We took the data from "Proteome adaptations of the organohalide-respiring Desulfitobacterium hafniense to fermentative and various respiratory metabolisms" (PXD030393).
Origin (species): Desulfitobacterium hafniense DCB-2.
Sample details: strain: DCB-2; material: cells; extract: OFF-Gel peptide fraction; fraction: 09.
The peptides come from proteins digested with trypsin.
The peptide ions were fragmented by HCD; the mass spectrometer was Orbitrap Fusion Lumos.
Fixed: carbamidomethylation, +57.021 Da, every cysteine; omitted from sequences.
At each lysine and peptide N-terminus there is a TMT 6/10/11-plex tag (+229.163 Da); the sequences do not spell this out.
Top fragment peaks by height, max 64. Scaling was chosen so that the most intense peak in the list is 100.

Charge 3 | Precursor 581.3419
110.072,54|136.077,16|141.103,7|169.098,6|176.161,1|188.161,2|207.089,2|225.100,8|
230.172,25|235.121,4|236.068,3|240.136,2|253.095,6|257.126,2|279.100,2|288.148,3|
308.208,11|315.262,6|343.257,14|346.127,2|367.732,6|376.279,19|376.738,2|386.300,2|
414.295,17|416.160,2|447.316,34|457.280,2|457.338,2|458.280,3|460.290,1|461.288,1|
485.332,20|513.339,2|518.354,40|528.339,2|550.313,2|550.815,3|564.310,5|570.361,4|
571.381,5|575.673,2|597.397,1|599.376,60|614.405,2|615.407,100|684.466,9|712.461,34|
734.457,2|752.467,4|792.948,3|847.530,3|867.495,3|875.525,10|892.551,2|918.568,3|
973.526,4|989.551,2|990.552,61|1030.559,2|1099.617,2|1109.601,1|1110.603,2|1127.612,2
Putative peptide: LAANLYDHPAAK - almost certain, 99%
Calculated mass: 1740.9928 Da | Mass error: +6.3 ppm | Protein: UDP-N-acetylmuramoyl-L-alanyl-D-glutamate--2,6-diaminopimelate ligase (murE, B8FT61) | Protein's organism: Desulfitobacterium hafniense | Measured neutral mass: 1741.004 Da | Order taken from the database: none
Peak assignments: 110.072 (H immonium), 136.077 (Y immonium), 141.103 (PA-CO internal), 169.098 (PA internal), 225.100 (DH-CO internal), 230.172 (whole tag), 235.121 (HP internal), 240.136 (PAA internal), 253.095 (DH internal), 257.126 (AAN internal), 279.100 (YD internal), 308.208 (y4(2+)), 315.262 (a1), 343.257 (b1), 376.279 (y1), 376.738 (y5(2+)), 386.300 (a2), 414.295 (b2), 416.160 (YDH internal), 447.316 (y2), 457.338 (a3), 485.332 (b3), 518.354 (y3), 564.310 (b8(2+)), 571.381 (a4), 575.673 (precursor-NH3(3+)), 597.397 (y4-H2O), 599.376 (b4), 615.407 (y4), 684.466 (a5), 712.461 (b5), 752.467 (y5), 847.530 (a6), 867.495 (y6), 875.525 (b6), 973.526 (b7-NH3), 990.552 (b7), 1030.559 (y7), 1099.617 (a8), 1109.601 (b8-H2O), 1110.603 (b8-H2O M+1), 1127.612 (b8)